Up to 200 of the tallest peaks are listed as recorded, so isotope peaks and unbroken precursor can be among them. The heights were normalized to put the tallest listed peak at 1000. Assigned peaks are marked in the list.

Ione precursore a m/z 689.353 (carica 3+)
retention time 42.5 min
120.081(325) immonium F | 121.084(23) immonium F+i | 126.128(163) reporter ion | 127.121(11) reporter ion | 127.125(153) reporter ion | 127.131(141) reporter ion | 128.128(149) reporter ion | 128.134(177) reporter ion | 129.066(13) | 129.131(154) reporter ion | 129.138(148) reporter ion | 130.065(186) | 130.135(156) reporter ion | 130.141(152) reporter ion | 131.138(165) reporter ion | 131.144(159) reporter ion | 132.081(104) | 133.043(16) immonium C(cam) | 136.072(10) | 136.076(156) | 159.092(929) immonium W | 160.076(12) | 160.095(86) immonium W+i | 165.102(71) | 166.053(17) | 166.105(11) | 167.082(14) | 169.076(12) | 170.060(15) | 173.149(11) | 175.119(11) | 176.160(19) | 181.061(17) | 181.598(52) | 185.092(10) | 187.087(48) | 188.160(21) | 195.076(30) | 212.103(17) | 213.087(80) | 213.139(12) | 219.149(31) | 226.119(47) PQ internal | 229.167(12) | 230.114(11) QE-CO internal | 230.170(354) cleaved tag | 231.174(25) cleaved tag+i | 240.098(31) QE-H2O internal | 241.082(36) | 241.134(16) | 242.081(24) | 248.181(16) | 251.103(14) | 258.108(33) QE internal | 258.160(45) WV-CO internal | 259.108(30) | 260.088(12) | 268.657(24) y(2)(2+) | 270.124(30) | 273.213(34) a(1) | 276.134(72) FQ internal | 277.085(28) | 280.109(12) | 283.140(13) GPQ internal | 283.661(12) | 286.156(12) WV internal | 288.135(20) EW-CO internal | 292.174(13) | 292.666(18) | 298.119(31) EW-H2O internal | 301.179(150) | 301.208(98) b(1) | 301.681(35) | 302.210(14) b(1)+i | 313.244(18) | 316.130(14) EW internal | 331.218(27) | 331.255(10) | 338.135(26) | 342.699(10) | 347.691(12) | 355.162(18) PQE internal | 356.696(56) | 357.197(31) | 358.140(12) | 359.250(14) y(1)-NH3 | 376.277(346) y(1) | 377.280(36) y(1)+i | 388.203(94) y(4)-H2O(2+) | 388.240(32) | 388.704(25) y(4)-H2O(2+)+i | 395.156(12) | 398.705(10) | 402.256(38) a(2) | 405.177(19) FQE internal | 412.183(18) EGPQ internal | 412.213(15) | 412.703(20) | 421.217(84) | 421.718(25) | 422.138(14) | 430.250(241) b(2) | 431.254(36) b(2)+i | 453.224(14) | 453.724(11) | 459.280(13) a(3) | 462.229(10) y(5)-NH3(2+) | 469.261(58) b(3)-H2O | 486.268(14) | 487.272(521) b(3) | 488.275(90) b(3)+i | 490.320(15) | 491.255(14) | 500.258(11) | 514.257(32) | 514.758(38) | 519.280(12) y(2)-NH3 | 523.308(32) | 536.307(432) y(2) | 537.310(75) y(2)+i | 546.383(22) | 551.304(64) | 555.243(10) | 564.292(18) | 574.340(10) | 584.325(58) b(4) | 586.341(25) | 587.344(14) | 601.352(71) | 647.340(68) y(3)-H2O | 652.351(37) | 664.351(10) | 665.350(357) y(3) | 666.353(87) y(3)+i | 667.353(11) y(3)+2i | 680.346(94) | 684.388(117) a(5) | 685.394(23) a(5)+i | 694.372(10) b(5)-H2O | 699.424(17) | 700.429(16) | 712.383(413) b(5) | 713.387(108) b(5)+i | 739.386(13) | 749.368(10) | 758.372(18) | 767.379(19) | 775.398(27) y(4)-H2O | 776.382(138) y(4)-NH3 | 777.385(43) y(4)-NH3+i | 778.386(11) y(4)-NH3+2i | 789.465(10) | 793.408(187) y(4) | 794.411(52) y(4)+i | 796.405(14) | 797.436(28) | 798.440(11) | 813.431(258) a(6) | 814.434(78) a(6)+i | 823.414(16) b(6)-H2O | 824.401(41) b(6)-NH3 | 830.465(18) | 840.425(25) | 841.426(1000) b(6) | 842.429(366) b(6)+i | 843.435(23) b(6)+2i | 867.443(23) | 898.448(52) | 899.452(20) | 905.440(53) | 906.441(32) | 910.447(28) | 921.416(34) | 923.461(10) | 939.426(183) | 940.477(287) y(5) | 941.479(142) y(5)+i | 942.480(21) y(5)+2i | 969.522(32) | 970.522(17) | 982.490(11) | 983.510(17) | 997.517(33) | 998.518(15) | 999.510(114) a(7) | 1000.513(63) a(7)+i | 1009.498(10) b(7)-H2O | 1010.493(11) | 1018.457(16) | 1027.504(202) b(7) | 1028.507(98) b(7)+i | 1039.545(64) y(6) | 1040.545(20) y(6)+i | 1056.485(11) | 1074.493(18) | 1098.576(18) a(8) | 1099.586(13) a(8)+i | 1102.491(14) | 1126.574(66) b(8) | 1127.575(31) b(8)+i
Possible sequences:
* [+229.1629]-AEGPQEWVFQEC[+57.0215]K[+229.1629] | 0.99
Modified residues: a TMT 6/10/11-plex tag on the N-terminus, carbamidomethylation on C12 and a TMT 6/10/11-plex tag on K13
Elemental formula: C87[13C]8H142N20[15N]2O27S
Theoretical neutral mass: 2065.0345 Da
Bonds covered: 12 of 12
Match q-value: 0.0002
Measured neutral mass: 2065.037 Da

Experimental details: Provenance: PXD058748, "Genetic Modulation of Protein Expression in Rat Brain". The origin of the sample is Rattus norvegicus. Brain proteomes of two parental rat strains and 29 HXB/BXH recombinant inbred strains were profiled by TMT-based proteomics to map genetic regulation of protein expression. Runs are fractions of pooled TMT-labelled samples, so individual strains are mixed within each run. Experimental condition: material: whole brain. enzyme=trypsin. The instrument was Orbitrap Fusion, and the fragmentation method was HCD.